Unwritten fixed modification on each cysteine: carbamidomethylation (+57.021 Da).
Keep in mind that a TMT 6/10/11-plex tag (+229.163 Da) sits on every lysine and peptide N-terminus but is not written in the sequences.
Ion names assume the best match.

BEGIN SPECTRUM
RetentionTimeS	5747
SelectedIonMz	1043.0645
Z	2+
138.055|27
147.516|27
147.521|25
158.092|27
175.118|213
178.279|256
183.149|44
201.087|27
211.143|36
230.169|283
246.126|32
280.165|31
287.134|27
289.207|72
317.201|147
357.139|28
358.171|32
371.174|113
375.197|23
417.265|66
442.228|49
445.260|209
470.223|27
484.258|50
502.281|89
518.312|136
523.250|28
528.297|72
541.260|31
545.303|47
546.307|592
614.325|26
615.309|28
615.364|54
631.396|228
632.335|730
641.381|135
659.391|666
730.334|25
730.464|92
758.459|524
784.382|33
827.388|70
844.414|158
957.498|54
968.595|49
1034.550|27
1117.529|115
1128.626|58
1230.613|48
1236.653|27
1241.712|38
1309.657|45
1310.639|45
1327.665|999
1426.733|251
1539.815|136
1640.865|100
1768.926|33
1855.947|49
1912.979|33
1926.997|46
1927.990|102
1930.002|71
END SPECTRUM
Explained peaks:
175.118,y1
375.197,y3
545.303,y5
632.335,y6
844.414,y8
957.498,y9
1117.529,y10
1230.613,y11
1327.665,y12
1426.733,y13
1539.815,y14
1640.865,y15
1768.926,y16
317.201,b1
445.260,b2
546.307,b3
659.391,b4
758.459,b5
968.595,b7
1128.626,b8
1241.712,b9
158.092,y1-NH3
287.134,y2-NH3
358.171,y3-NH3
614.325,y6-H2O
615.309,y6-NH3
730.334,y7-NH3
827.388,y8-NH3
1309.657,y12-H2O
1310.639,y12-NH3
528.297,b3-H2O
641.381,b4-H2O
289.207,a1
417.265,a2
518.312,a3
631.396,a4
730.464,a5
1034.550,precursor-NH3++
183.149,int. PI-CO
201.087,int. AE
211.143,int. PI
357.139,int. PDSG
371.174,int. PIC
470.223,int. PDSGL
484.258,int. PICL
541.260,int. PDSGLA
230.169,whole tag
Call: SQTIVPICLPDSGLAER, probability 99%
Chemical formula: C87[13C]4H154N23[15N]O29S | Calculated monoisotopic mass: 2084.1139 Da | Precursor mass error: +0.3 ppm | Backbone bonds with an ion: 13 of 16 | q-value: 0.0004 | Neutral mass: 2084.114 Da | Order not shown by the fragments: P10-D11, G13-L14, A15-E16

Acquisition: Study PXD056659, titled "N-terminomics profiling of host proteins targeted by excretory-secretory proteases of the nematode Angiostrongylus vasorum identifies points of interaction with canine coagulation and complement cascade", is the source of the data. Species listed for the study: Canis lupus familiaris and Angiostrongylus vasorum. Conditions of this sample: material: serum; health: healthy; tmt channels: Angiostrongylus vasorum ESP-treated and PBS control, 5 dogs each; extract: post-polymer N-terminal peptides (TAILS). The proteins were cleaved with trypsin. Acquisition details: instrument Orbitrap Fusion Lumos, fragmentation HCD.